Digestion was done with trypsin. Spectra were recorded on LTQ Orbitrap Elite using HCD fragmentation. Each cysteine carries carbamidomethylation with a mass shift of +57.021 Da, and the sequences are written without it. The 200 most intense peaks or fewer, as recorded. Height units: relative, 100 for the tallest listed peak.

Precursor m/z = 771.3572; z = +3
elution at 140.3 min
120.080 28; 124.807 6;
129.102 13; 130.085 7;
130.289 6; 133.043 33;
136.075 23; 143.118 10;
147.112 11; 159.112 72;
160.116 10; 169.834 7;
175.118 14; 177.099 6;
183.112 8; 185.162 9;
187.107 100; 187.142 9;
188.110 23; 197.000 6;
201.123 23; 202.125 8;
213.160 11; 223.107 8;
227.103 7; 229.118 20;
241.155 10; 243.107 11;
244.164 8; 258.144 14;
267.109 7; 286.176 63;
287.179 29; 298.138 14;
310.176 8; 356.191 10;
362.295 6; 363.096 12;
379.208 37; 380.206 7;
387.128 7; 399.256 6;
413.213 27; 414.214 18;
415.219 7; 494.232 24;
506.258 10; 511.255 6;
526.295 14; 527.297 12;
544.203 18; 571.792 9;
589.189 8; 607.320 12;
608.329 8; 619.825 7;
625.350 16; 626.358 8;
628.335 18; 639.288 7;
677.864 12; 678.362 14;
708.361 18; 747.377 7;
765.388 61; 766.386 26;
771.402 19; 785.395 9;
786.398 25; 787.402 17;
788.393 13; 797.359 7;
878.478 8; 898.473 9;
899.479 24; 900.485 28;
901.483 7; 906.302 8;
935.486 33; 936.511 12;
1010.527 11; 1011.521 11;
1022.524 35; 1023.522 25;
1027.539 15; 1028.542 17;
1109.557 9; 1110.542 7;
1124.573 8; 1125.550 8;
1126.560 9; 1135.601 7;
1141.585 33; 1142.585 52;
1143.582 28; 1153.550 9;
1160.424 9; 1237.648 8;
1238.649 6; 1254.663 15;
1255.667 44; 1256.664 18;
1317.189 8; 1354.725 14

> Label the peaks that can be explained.
175.118 → y1
379.208 → y3
494.232 → y4
607.320 → y5
708.361 → y6
765.388 → y7
878.478 → y8
935.486 → y9
1022.524 → y10
1135.601 → y11
363.096 → b3
589.189 → b5
906.302 → b8
747.377 → y7-H2O
258.144 → internal LSG
298.138 → internal PEA
544.203 → internal PEAMD
120.080 → F immonium
133.043 → C(cam) immonium
608.329 → y5 M+1
766.386 → y7 M+1
1023.522 → y10 M+1

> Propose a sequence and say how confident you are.
#1 SDCPEAMDLGTLSGIGTLDGFR	firm

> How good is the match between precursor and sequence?
Error +1.6 ppm vs. calculated m/z 771.3560.

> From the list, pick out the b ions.
b3, b5 and b8.

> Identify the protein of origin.
Fibrinogen alpha chain (FGA, P02671), residues 489 to 510.

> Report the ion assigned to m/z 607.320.
m/z 607.320, ion y5, the last 5 residues (LDGFR), charge 1+.